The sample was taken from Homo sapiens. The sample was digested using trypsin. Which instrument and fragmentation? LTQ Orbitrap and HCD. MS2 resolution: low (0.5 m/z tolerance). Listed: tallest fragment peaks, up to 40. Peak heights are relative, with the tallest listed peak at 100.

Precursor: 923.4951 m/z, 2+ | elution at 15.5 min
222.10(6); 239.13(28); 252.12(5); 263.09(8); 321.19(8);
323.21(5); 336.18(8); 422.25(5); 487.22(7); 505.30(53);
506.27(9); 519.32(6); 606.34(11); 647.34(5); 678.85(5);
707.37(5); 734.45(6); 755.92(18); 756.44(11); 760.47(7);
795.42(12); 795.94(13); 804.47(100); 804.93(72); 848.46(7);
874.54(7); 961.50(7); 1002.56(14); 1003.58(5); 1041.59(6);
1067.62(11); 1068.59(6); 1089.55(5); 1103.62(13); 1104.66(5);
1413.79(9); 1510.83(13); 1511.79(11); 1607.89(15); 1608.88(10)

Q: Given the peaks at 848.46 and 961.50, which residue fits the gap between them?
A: The residue matching the gap of 113.04 is leucine or isoleucine (L/I), residue mass 113.08.

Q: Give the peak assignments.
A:
321.19 y3
505.30 y5
606.34 y6
734.45 y7
848.46 y8
961.50 y9
1089.55 y10
678.85 y13++
1413.79 y14
707.37 y14++
1510.83 y15
755.92 y15++
1607.89 y16
804.47 y16++
239.13 b2
336.18 b3
487.22 y5-H2O
795.42 y16-H2O++
222.10 b2-NH3
506.27 y5 isotope
1511.79 y15 isotope
1608.88 y16 isotope

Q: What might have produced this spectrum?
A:
  THPPGPAVQLNKTPSSSK (very strong, 99%)

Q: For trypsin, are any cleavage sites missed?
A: Missed cleavages: 1; C-terminal to K12.